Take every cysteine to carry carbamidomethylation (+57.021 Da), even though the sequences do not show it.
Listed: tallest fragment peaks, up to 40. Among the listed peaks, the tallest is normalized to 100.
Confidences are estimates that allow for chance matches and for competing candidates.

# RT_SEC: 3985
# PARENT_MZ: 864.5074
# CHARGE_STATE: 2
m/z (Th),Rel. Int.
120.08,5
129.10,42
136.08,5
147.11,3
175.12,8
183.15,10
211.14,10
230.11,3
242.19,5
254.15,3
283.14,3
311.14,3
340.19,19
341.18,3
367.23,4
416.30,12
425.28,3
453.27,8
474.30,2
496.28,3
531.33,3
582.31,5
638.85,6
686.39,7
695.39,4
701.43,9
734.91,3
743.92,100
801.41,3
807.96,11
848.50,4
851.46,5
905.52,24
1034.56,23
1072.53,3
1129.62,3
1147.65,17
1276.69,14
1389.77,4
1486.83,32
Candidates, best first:
  IKPLEIEGFGIDKLR - secure, 99%
Modified residues: none | Precursor error: +1.2 ppm | Cleavages seen: 12 of 14 | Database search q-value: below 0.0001 | Observed mass: 1727.000 Da | Stretches of unproven order: G10-I11, K13-L14
Ions assigned:
immonium F 120.08
y1 175.12
internal-PL-28 183.15
internal-PL 211.14
b2 242.19
internal-PLE 340.19
y3 416.30
internal-PLEI 453.27
y4 531.33
internal-PLEIE 582.31
y11^2 638.85
y12-18^2 686.39
y12^2 695.39
y6 701.43
y13-18^2 734.91
y13^2 743.92
y14^2 807.96
y7 848.50
y8 905.52
y9 1034.56
y10-18 1129.62
y10 1147.65
y11 1276.69
y12 1389.77
y13 1486.83

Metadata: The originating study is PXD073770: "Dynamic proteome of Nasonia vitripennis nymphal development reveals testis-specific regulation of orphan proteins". The sample was obtained from Nasonia vitripennis. Digestion of the proteins employed trypsin. Mass spectrometer: Q Exactive HF.